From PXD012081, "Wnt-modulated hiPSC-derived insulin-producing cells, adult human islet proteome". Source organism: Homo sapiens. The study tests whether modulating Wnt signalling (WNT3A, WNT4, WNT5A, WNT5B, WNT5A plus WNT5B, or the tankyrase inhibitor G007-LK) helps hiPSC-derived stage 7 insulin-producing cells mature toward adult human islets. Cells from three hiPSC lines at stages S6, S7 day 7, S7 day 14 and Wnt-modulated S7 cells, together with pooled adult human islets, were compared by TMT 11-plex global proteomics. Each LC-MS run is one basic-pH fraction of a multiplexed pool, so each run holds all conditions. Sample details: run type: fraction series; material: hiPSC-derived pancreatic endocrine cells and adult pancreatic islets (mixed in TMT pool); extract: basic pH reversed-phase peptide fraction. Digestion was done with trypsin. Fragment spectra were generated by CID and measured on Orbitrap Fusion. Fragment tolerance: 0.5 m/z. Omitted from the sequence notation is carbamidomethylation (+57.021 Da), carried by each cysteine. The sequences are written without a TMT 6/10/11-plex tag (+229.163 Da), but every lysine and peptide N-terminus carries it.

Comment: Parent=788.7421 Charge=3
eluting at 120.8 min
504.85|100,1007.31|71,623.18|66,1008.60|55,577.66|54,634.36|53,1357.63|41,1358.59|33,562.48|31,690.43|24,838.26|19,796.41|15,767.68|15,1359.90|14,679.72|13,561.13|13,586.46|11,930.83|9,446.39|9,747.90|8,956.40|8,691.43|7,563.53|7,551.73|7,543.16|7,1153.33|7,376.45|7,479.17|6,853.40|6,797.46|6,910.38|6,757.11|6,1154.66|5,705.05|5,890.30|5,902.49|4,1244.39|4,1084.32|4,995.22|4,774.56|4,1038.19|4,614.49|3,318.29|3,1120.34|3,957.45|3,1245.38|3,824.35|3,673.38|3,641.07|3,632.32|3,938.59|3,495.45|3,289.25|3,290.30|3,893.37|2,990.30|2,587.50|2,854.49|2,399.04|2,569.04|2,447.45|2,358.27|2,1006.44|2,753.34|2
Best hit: INEPICQCLPGYQGEK
Conf.: 99%
PTMs: only the fixed ones; Chemical formula: C97[13C]8H168N24[15N]2O31S2; Error: +1.1 ppm; Matched intensity: 49%; Protein: Slit homolog 2 protein (SLIT2, O94813); Residues: 1140-1155; Protein's organism: Homo sapiens; Measured neutral mass: 2363.204 Da
Labelled peaks:
1007.31 → y7
623.18 → b8 2+
1357.63 → b9
1358.59 → b9 13C
562.48 → y3
690.43 → y4
838.26 → b12 2+
796.41 → b5
679.72 → b9 2+
561.13 → y8 2+
586.46 → b3
930.83 → b14 2+
956.40 → b6
691.43 → y4 13C
563.53 → y3 13C
853.40 → y5
797.46 → b5 13C
910.38 → y6
705.05 → y10 2+
957.45 → b6 13C
673.38 → y4-NH3
641.07 → y9 2+
587.50 → b3 13C
854.49 → y5 13C
358.27 → y1-H2O